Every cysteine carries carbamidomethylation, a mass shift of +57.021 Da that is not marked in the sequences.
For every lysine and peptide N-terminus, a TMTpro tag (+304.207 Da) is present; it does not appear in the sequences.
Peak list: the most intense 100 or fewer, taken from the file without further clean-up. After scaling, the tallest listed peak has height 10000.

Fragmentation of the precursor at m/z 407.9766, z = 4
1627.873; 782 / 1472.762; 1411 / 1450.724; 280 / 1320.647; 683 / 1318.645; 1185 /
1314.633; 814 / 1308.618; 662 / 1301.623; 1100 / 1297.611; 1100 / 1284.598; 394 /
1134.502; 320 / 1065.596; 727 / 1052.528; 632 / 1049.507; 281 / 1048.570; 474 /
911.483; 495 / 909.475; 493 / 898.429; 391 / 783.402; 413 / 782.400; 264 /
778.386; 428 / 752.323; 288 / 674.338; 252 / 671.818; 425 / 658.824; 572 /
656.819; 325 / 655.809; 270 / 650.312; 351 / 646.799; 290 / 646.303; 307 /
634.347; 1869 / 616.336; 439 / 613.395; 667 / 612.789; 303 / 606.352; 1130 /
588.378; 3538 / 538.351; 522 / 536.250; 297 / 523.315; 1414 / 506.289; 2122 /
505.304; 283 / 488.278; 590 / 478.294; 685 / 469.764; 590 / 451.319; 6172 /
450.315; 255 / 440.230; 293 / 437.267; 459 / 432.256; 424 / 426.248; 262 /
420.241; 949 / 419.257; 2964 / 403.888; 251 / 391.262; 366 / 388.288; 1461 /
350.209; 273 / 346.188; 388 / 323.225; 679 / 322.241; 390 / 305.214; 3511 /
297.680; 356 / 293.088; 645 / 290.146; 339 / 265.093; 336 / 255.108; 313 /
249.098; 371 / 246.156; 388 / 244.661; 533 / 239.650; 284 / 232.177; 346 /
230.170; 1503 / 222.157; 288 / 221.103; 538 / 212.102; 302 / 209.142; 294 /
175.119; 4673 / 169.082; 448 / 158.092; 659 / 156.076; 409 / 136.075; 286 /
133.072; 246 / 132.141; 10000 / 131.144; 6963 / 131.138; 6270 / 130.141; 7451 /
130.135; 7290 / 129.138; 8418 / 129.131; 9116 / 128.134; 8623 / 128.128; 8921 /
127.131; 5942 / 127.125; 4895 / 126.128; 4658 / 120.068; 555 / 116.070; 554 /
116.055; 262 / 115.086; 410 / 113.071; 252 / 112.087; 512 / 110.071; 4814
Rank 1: DRDSEKDR
Certainty: 90%
Modified residues: only the fixed ones
Formula: C54[13C]14H115N17[15N]4O24
Calculated mass: 1627.8775 Da
Error: -0.1 ppm
Explained intensity: 63%
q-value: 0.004
Source protein: Pre-mRNA-processing factor 40 homolog A (Prpf40a, Q9R1C7)
Taxon: Mus musculus
Measured neutral mass: 1627.877 Da
Stretches of unproven order: R2-D3, E5-K6
Peak labels: 175.119 y1, 290.146 y2, 426.248 y4^2+, 469.764 y5^2+, 403.888 y7^3+, 420.241 b1, 346.188 b3^2+, 158.092 y1-17, 674.338 b3-17, 112.087 immonium R-17, 305.214 intact tag, 126.128 reporter, 127.125 reporter, 127.131 reporter, 128.128 reporter, 128.134 reporter, 129.131 reporter, 129.138 reporter, 130.135 reporter, 130.141 reporter, 131.138 reporter, 131.144 reporter, 132.141 reporter

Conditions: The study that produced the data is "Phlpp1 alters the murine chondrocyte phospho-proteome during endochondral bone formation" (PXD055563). The sample originates from Mus musculus. Experimental condition: material: chondrocytes; extract: total protein (unenriched); fraction: 05. The digest was prepared with trypsin. The mass spectrometer used for acquisition was Orbitrap Fusion Lumos.